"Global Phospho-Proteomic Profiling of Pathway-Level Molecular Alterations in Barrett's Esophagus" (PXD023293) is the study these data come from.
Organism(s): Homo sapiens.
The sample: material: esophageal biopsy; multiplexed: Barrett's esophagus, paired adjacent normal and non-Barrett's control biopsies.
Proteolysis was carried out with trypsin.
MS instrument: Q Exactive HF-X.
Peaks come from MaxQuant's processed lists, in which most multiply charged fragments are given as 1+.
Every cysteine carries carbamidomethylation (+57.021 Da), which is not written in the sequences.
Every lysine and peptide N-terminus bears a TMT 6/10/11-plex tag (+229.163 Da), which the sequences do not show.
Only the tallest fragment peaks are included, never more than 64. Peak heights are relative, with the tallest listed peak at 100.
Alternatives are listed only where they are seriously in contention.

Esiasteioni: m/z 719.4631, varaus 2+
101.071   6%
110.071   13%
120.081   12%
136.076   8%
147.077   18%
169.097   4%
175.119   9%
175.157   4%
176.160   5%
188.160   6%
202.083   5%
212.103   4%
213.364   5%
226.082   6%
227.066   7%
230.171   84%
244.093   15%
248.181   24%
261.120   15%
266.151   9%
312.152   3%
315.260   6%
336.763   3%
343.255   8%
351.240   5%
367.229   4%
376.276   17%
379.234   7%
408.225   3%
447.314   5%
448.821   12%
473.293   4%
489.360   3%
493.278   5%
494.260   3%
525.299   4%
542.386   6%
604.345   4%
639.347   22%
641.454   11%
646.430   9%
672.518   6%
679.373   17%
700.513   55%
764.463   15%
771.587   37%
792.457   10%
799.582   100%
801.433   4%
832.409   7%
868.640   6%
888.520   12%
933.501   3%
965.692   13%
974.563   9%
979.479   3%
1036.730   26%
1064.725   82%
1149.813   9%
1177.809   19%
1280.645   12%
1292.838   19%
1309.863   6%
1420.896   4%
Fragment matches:
101.071 Q immonium
147.077 y1
169.097 int. PA
230.171 tag ion
244.093 y2-NH3
261.120 y2
266.151 int. PPA
315.260 a1
343.255 b1
379.234 int. PPAI
448.821 b4++
493.278 int. PPAIN
639.347 y6
646.430 b8++
672.518 a2
700.513 b2
771.587 a3
799.582 b3
1036.730 a6
1064.725 b6
1149.813 a7
1177.809 b7
Proposed peptide: LKVPPAINQ, very strong, 99%
Molecular formula: C61[13C]8H118N14[15N]2O16 | Monoisotopic mass: 1436.9121 Da | Mass error: -0.3 ppm | Protein match: Large ribosomal subunit protein eL8 (RPL7A, P62424) | Residues: 74-82 | Specificity: one end was not made by the enzyme | Order not fixed by the main ion series: P5-A6